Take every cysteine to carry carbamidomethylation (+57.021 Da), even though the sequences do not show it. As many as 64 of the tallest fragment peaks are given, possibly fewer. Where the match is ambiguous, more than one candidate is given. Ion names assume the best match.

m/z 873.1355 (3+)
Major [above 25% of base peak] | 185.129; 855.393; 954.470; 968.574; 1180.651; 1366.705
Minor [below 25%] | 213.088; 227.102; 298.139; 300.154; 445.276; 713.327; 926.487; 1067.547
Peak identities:
  445.276 y4+
  968.574 y9+
  1180.651 y11+ +PD
  713.327 b7+
  855.393 b9+ +AA
  954.470 b10+ +V
  1067.547 b11+ +L
  1366.705 b14+ +ALD
  185.129 int(LA)
  213.088 int(PD)
  227.102 int(PE)
  298.139 int(PEA)
  300.154 int(ALD)
Shortlist:
  RTPGADDAAVLALDAPDPEALLAQVK [good]
Formula: C114H189N31O39; Theoretical neutral mass: 2616.3759 Da; Bond coverage: 8 of 25; Neutral mass: 2616.385 Da; Order not shown by the fragments: R1-D7, A12-D14, P16-D17, P18-L22, A23-K26

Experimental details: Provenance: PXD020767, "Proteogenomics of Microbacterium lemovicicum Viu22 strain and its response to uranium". Species of origin: Microbacterium sp. LEw-1055. Proteins separated by SDS-PAGE, bands sliced and digested with trypsin; peptides analysed by nanoLC-MS/MS on a Q Exactive HF with a 180-min gradient. Protein digestion was performed with trypsin. MS/MS acquired on Q Exactive HF.